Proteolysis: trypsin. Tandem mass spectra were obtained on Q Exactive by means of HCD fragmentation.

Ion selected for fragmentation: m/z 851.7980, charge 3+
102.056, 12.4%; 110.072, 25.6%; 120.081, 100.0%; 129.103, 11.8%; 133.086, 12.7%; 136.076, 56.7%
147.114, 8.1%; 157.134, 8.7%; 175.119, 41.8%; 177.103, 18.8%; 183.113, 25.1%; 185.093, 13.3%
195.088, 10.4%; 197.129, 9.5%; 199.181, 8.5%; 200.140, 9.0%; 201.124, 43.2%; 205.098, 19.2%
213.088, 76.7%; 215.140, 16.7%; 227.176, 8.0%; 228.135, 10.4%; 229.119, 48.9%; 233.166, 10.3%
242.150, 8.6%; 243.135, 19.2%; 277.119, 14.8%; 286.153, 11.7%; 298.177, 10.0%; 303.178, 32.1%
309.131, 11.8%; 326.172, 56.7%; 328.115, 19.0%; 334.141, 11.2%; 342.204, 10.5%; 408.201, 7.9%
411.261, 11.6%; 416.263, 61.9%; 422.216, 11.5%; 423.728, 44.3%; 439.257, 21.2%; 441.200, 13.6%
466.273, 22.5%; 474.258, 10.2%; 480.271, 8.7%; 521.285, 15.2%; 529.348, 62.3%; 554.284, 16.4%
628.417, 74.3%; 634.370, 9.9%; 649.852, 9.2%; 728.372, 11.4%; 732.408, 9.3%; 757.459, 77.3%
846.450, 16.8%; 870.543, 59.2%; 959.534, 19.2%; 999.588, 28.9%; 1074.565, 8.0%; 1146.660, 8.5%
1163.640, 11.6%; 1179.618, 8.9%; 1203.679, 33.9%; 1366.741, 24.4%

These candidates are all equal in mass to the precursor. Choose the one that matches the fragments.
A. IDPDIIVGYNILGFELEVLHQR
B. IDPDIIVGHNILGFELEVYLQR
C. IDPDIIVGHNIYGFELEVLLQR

C. b and y ions matched in the spectrum: 6 for A, 9 for B and 16 for C.

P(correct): 0.99
Peak annotations: {"102.056": "imm. E", "110.072": "imm. H", "120.081": "imm. F", "136.076": "imm. Y", "175.119": "y1", "177.103": "internal-GF-CO", "185.093": "internal-DP-CO", "195.088": "internal-GH", "199.181": "internal-II-CO", "200.140": "internal-NI-CO", "201.124": "a2", "205.098": "internal-GF", "213.088": "internal-DP", "215.140": "internal-EL-CO", "227.176": "internal-II", "228.135": "internal-NI", "229.119": "b2", "242.150": "internal-LQ", "243.135": "internal-EL", "277.119": "internal-FE", "286.153": "y2-NH3", "298.177": "a3", "303.178": "y2", "309.131": "internal-GHN", "326.172": "b3", "328.115": "internal-DPD", "334.141": "internal-GFE", "342.204": "internal-DII", "408.201": "internal-VGHN", "416.263": "y3", "422.216": "internal-GHNI", "439.257": "internal-PDII", "441.200": "b4", "529.348": "y4", "554.284": "b5", "628.417": "y5", "757.459": "y6", "870.543": "y7", "999.588": "y8", "1074.565": "b10", "1146.660": "y9", "1203.679": "y10", "1366.741": "y11"}